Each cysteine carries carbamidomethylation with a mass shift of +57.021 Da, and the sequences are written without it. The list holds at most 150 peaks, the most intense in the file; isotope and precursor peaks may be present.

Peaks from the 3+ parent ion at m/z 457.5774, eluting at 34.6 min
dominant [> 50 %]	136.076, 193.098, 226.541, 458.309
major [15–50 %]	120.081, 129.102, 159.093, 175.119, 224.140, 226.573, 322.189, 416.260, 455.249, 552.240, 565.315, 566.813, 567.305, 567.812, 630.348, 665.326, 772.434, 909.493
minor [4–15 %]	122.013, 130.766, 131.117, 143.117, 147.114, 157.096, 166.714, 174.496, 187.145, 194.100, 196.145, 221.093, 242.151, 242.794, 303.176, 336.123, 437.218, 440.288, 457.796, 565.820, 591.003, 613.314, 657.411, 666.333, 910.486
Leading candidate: GYQLHDQILQR [99%]
PTMs: none | Chemical formula: C60H95N19O18 | Bonds covered: 7 of 10 | Neutral mass: 1369.710 Da
Fragment matches: 136.08 immonium Y, 175.12 y1, 193.10 a2, 194.10 a2+i, 221.09 b2, 242.15 int QL, 303.18 y2, 416.26 y3, 455.25 y7²⁺, 566.81 y9-H2O²⁺, 567.31 y9-NH3²⁺, 567.81 y9-NH3²⁺+i, 657.41 y5, 772.43 y6, 909.49 y7

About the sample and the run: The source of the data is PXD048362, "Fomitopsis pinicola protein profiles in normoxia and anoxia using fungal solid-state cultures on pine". The sample was taken from Fomitopsis pinicola. Digestion was done with trypsin. The data come from Orbitrap Exploris 480.